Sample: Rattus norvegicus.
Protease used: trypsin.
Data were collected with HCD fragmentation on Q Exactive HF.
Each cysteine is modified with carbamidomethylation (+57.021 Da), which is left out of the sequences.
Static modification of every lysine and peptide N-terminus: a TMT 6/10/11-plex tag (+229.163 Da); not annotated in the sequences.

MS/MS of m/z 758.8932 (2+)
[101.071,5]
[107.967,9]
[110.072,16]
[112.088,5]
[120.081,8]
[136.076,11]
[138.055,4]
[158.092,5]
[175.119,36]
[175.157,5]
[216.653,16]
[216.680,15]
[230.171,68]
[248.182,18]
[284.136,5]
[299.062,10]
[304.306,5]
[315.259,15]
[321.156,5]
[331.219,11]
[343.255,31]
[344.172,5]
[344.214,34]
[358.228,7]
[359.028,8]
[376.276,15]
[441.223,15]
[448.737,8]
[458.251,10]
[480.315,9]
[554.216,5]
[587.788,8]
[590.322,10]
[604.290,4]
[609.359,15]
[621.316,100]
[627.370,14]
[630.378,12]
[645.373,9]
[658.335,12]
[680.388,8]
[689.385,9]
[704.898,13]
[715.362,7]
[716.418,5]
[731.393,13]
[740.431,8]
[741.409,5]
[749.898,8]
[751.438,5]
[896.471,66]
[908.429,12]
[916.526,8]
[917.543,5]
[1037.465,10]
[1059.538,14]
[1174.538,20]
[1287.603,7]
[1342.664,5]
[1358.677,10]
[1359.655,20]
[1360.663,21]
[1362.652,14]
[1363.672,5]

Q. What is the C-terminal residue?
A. R = arginine.

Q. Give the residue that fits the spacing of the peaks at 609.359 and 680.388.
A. Peak-to-peak difference 71.029; matches alanine (A), residue mass 71.037.

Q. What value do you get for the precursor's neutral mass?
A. 1515.772 Da = 2 × (m/z − 1.00728).

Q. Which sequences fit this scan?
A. LHEATDYPWR - almost certain, 99%

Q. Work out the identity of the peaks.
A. 110.072 imm. H, 112.088 imm. R-17, 136.076 imm. Y, 158.092 y1-17, 175.119 y1, 230.171 whole tag, 315.259 a1, 343.255 b1, 344.172 y2-17, 441.223 y3-17, 448.737 b6^2, 458.251 y3, 480.315 b2, 604.290 y4-17, 609.359 b3, 621.316 y4, 680.388 b4, 749.898 p-18^2, 896.471 b6, 908.429 y7, 1037.465 y8, 1059.538 b7, 1174.538 y9, 1342.664 b9

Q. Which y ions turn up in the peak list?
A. y1, y3, y4, y7, y8 and y9.

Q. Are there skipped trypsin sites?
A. Missed sites: 0.

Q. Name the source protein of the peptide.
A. Laminin subunit gamma-1 (Lamc1, F1MAA7), residues 625 to 634.

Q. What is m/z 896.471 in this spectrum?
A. You are looking at b6 at m/z 896.471, which corresponds to the first 6 residues (LHEATD), charge 1+.